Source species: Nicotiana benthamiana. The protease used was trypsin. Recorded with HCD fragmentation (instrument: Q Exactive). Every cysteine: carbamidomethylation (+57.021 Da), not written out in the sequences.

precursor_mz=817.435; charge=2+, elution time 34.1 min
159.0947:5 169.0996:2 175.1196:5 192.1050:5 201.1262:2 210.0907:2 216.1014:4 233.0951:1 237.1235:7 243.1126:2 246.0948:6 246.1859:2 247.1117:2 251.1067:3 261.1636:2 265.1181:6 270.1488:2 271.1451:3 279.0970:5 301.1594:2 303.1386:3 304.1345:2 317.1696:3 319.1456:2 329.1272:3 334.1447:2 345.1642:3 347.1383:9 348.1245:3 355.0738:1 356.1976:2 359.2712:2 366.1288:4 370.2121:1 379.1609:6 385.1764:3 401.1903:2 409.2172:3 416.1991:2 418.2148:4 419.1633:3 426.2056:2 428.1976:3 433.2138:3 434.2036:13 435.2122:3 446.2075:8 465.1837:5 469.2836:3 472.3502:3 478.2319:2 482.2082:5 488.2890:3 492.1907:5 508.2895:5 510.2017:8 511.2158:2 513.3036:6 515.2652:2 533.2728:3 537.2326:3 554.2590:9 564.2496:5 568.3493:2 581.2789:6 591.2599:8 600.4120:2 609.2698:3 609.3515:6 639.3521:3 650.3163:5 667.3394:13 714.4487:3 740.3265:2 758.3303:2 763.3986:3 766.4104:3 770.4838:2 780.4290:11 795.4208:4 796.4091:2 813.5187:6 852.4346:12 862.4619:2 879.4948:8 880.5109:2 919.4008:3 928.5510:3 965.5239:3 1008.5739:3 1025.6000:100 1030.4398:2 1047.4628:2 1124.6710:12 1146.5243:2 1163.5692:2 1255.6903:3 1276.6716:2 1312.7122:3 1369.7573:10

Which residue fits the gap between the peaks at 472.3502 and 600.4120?
Measured gap 128.0618 versus residue mass 128.0586: a match to glutamine (Q).

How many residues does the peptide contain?
Length: 15 residues.

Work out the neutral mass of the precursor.
The m/z less the proton mass (1.00728), all multiplied by 2, is 1632.855 Da.

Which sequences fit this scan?
YTGGMVPDVNQIIVK [confident]

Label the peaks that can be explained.
237.1235 a2, 246.1859 y2, 247.1117 b2-H2O, 265.1181 b2, 304.1345 b3-H2O, 347.1383 int. TGGM, 359.2712 y3, 379.1609 b4, 472.3502 y4, 482.2082 a5, 492.1907 b5-H2O, 510.2017 b5, 513.3036 y9 2+, 554.2590 int. PDVNQ, 581.2789 a6, 591.2599 b6-H2O, 600.4120 y5, 609.2698 b6, 667.3394 int. PDVNQI, 714.4487 y6, 813.5187 y7, 928.5510 y8, 1008.5739 y9-NH3, 1025.6000 y9, 1124.6710 y10, 1255.6903 y11, 1312.7122 y12, 1369.7573 y13

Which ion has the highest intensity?
m/z 1025.6000 is assigned as y9, that is, the last 9 residues (PDVNQIIVK), charge 1+.